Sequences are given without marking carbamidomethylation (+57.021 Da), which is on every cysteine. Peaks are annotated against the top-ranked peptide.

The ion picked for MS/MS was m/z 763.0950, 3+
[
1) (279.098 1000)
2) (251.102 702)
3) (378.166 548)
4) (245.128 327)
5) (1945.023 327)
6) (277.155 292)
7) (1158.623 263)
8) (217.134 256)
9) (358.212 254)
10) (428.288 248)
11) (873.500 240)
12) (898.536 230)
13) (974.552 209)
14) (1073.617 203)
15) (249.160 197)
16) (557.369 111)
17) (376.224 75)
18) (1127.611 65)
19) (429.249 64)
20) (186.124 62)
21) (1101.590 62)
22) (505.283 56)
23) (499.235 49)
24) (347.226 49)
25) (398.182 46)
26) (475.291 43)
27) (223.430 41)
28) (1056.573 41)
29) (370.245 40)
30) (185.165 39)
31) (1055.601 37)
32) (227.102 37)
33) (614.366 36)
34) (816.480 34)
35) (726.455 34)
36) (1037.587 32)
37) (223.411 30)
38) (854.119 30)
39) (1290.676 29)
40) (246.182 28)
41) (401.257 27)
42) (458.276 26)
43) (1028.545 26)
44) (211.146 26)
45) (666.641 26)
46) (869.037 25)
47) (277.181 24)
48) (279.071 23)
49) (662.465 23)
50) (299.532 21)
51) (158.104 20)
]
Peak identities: 246.182: y2, 249.160: a2, 277.155: b2, 347.226: y3, 358.212: b3-H2O, 376.224: b3, 398.182: int. PWN, 475.291: b4, 557.369: y5, 816.480: y8, 873.500: y9, 974.552: y10, 1055.601: y11-H2O, 1073.617: y11, 1101.590: b10
Candidates:
- YLVVGAPWNTIVTGGTTPITVK, 99%
Mods: none
Calculated mass: 2286.2624 Da
Precursor error: +0.4 ppm
Matched intensity: 28%
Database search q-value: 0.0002
Species: Nitrososphaera viennensis
Order not shown by the fragments: Y1-L2, G5-T10, G15-T17, P18-I19, V21-K22

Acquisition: Organism(s): Nitrososphaera viennensis EN76. The sample: strain: EN76; material: cells; treatment: copper limitation (TETA chelator); time: 13 days; extract: TRIzol protein extract. Digested with trypsin. Analysis was carried out on Q Exactive Plus. Charge deconvolution was applied to those fragments whose charge was readable.